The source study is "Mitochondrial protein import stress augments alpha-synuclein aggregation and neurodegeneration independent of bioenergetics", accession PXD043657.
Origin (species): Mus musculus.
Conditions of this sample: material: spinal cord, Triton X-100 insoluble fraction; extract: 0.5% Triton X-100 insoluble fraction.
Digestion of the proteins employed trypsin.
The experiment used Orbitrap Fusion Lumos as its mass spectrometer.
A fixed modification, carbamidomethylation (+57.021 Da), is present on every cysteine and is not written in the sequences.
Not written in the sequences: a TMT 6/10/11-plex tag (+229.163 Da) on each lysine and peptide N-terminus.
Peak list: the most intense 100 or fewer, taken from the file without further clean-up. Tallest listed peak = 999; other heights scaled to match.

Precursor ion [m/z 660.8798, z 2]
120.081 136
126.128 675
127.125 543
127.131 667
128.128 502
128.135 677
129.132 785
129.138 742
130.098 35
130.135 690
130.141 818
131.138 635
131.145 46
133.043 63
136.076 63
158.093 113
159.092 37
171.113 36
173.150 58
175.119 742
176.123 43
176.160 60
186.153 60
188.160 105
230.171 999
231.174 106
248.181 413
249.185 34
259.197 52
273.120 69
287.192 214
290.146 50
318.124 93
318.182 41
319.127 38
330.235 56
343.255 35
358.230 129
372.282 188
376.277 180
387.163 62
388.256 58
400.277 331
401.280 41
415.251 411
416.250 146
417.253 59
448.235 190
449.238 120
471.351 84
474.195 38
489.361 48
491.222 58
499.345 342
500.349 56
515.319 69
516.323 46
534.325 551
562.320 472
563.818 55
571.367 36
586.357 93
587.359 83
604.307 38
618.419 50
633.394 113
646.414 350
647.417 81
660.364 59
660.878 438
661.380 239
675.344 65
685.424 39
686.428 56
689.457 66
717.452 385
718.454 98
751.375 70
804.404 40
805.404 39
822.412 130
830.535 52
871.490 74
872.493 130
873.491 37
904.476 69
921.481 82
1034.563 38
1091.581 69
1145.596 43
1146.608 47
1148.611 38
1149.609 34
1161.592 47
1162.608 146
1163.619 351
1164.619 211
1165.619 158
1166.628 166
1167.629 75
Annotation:
175.119: y1
290.146: y2
491.222: y4
604.307: y5
675.344: y6
822.412: y7
921.481: y8
1034.563: y9
287.192: b1
400.277: b2
499.345: b3
646.414: b4
717.452: b5
830.535: b6
158.093: y1-17
273.120: y2-17
387.163: y3-17
474.195: y4-17
804.404: y7-18
259.197: a1
372.282: a2
471.351: a3
618.419: a4
689.457: a5
660.878: prec^2
318.182: int(VFA)
120.081: imm F
230.171: intact tag
126.128: reporter
127.125: reporter
127.131: reporter
128.128: reporter
128.135: reporter
129.132: reporter
129.138: reporter
130.135: reporter
130.141: reporter
131.138: reporter
131.145: reporter
176.123: y1 isotope
231.174: intact tag isotope
401.280: b2 isotope
500.349: b3 isotope
647.417: b4 isotope
661.380: prec^2 isotope
718.454: b5 isotope
805.404: y7-18 isotope
Ranked matches:
1) GLVFAISNDR	high
Modified residues: only the fixed ones
Elemental formula: C56[13C]4H98N15[15N]O17
Calculated mass: 1319.7400 Da
Error: +3.8 ppm
Intensity explained: 68%
Species: Mus musculus
Residues the ladder does not order: S7-N8
Apparently also in the isolation window: WVAVADICR (2+, m/z 659.86): y3 448.235, b2 515.319, b3 586.357, b4 685.424, b6 871.490